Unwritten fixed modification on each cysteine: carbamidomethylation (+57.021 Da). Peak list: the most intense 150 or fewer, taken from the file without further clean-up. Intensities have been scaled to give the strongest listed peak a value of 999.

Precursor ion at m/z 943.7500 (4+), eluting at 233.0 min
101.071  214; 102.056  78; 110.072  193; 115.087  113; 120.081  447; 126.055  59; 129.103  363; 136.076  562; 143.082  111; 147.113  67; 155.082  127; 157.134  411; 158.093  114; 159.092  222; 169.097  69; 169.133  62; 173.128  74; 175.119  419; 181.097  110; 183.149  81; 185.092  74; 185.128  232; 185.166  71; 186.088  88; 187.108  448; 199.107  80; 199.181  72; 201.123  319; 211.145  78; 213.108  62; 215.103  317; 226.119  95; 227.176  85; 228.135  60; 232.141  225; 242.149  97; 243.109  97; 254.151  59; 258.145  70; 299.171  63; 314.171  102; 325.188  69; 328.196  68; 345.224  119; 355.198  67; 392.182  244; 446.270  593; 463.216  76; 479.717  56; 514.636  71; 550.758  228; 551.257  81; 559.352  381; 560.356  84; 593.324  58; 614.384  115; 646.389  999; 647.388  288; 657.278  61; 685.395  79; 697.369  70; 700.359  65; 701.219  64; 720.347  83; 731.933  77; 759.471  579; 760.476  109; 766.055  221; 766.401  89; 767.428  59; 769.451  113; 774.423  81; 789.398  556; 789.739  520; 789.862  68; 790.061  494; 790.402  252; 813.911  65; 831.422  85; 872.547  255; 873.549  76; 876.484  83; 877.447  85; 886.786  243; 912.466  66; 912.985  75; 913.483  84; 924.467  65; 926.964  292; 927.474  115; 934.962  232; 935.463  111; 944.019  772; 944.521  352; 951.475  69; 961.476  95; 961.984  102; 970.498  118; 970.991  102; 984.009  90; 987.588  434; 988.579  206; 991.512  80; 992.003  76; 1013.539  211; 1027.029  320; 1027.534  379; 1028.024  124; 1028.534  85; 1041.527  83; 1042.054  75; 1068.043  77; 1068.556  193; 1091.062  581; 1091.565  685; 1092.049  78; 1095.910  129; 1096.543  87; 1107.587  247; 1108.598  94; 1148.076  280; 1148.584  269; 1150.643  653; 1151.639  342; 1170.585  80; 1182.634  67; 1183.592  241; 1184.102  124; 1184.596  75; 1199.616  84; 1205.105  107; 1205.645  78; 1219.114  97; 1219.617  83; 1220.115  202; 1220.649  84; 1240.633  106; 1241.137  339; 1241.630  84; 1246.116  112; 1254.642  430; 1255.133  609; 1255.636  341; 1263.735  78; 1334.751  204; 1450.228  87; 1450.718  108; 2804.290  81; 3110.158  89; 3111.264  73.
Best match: DVVLSRVPEQEEDRTVSLQNAAAIYDLLSITLGR selected as M+1 [good]
Modifications: none
Chemical formula: C163H272N46O56
Share of listed intensity explained: 58%
Cleavages seen: 22 of 33
Taxon: Homo sapiens
Matched peaks:
y1	175.119
y2	232.141
y3	345.224
y4	446.270
y5	559.352
y6	646.389
y7	759.471
y8	872.547
y9	987.588
y10	1150.643
y11	1263.735
y12	1334.751
b2	215.103
b3	314.171
b7	769.451
b15^2+	877.447
b16^2+	926.964
b17^2+	970.498
b18^2+	1027.029
b19^2+	1091.062
b20^2+	1148.076
b21^2+	1183.592
b21^3+	789.398
b22^2+	1219.114
b23^2+	1254.642
b26^2+	1450.228
b33^3+	1199.616
y1-NH3	158.093
y3-NH3	328.196
b17-H2O^2+	961.476
b23-NH3^2+	1246.116
a2	187.108
int(AA-CO)	115.087
int(AA)	143.082
int(AI-CO)	157.134
int(LS-CO)	173.128
int(AI)	185.128
int(NA)	186.088
int(LL-CO)	199.181
int(LS)	201.123
int(LL)	227.176
int(LQ)	242.149
int(QN)	243.109
int(IYD)	392.182
int(AIYD)	463.216
imm Q	101.071
imm E	102.056
imm Y	136.076
y5 13C	560.356
y6 13C	647.388
y7 13C	760.476
b21^3+ 13C	789.739
y8 13C	873.549
b16^2+ 13C	927.474
b17-H2O^2+ 13C	961.984
b18^2+ 13C	1027.534
b19^2+ 13C	1091.565
b20^2+ 13C	1148.584
y10 13C	1151.639
b21^2+ 13C	1184.102
b21^2+ 13C2	1184.596
b22^2+ 13C	1219.617
b22^2+ 13C2	1220.115
b26^2+ 13C	1450.718

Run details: The sample derives from Homo sapiens. Proteome profiling of primary human endothelial cells and fibroblasts activated with interleukin 1-beta, fractionated into secreted, cytoplasmic and nuclear proteins and quantified label-free. This dataset holds the nuclear protein fraction of untreated (control) normal human dermal fibroblasts. Conditions of this sample: material: primary fibroblasts; treatment: untreated control; extract: nuclear protein fraction; method: LC-MS/MS Q Exactive, data-dependent, label-free. Digestion protease: trypsin. Fragmentation type: HCD.